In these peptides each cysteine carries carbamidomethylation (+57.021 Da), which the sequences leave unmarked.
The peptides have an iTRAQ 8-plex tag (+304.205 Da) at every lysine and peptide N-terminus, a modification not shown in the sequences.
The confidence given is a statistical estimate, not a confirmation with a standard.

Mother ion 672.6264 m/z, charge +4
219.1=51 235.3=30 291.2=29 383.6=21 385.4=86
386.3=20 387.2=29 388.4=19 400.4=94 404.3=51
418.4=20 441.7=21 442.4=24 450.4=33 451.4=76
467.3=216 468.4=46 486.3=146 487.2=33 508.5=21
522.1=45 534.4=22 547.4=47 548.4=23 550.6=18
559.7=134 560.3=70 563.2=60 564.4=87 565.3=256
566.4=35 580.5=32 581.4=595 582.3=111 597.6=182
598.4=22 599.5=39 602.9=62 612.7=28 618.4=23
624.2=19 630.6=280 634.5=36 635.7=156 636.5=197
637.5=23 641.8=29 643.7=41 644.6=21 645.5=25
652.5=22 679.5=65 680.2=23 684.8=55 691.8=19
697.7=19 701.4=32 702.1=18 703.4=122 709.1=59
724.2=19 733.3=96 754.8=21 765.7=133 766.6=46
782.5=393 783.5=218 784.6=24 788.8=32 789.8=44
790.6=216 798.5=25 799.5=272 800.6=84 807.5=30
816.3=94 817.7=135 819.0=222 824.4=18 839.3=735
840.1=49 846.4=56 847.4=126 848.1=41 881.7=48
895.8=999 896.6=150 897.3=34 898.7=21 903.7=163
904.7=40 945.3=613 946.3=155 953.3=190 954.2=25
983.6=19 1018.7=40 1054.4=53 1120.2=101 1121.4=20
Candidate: M[Dioxidation]LAEDELRDAVLLVFANK
Est. probability: 0.85
Alternatives: -
Modified residues: dioxidation on M1
Formula: C105[13C]14H199N29[15N]2O36S
Mass error: -2.2 ppm
Matched intensity: 30%
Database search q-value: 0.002
Ion assignments: 945.3 = y14-H2O(2+); 581.4 = b2; 565.3 = y2; 783.5 = y4; 790.6 = b11(2+); 636.5 = y3; 953.3 = b14(2+); 903.7 = b13(2+); 847.4 = b12(2+); 703.4 = y16(3+); 582.3 = b2 M+1; 451.4 = y1; 547.4 = y2-H2O; 566.4 = y2 M+1; 784.6 = y4 M+1; 637.5 = y3 M+1; 652.5 = b3

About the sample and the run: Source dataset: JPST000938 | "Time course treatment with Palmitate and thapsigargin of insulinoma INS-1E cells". Origin (species): Rattus rattus. The sample: material: INS-1E insulinoma cells; strain: INS-1E. Proteolysis was carried out with trypsin. Run on LTQ Orbitrap Velos, fragmented with CID. Low-resolution MS/MS; allow 0.5 m/z on fragment masses.